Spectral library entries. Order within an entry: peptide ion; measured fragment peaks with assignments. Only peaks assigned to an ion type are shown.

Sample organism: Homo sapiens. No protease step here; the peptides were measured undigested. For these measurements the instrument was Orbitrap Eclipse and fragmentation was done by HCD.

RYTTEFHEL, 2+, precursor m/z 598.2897
    110.07|747 = H immonium
    243.13|228 = y2-H2O
    257.14|29 = internal FH-CO
    267.11|75 = internal HE
    285.14|67 = internal FH
    398.20|100 = y3
    414.18|29 = internal EFH
    468.22|470 = b7²⁺
    532.74|359 = b8²⁺
    545.27|41 = y4
    589.29|95 = prec-H2O²⁺
    623.32|60 = a5
    651.31|459 = b5
    770.38|191 = a6
    781.35|35 = b6-NH3
    798.38|999 = b6
    907.44|64 = a7
    935.44|137 = b7
Match confidence: secure

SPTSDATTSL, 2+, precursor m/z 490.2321
    132.10|999 = y1
    157.10|248 = a2
    167.08|79 = b2-H2O
    185.09|234 = b2
    201.12|194 = y2-H2O
    219.13|844 = y2
    268.13|105 = b3-H2O
    286.14|86 = b3
    401.17|270 = internal PTSD
    472.21|102 = internal PTSDA
    488.20|200 = b5
    541.23|158 = b6-H2O
    559.24|281 = b6
    642.27|248 = b7-H2O
    743.32|135 = b8-H2O
Match confidence: secure

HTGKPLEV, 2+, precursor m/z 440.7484
    118.09|173 = y1
    183.15|469 = internal PL-CO
    186.12|61 = internal GK
    211.12|135 = a2
    211.14|359 = internal PL
    229.12|999 = y2-H2O
    239.11|697 = b2
    243.13|81 = internal LE
    247.13|109 = y2
    252.14|63 = b5-H2O²⁺
    261.15|113 = b5²⁺
    269.16|100 = internal TGK-H2O
    287.17|116 = internal TGK
    296.14|66 = b3
    308.68|130 = b6-H2O²⁺
    317.69|195 = b6²⁺
    340.19|410 = internal PLE
    373.20|245 = b7-H2O²⁺
    382.21|567 = b7²⁺
    406.22|245 = b4-H2O
    424.23|276 = b4
    431.74|694 = prec-H2O²⁺
    457.27|741 = y4
    503.27|55 = b5-H2O
    606.37|70 = a6
    616.36|175 = b6-H2O
    634.37|151 = b6
    642.38|203 = y6
    743.43|309 = y7
    745.40|61 = b7-H2O
    763.41|100 = b7
Match confidence: secure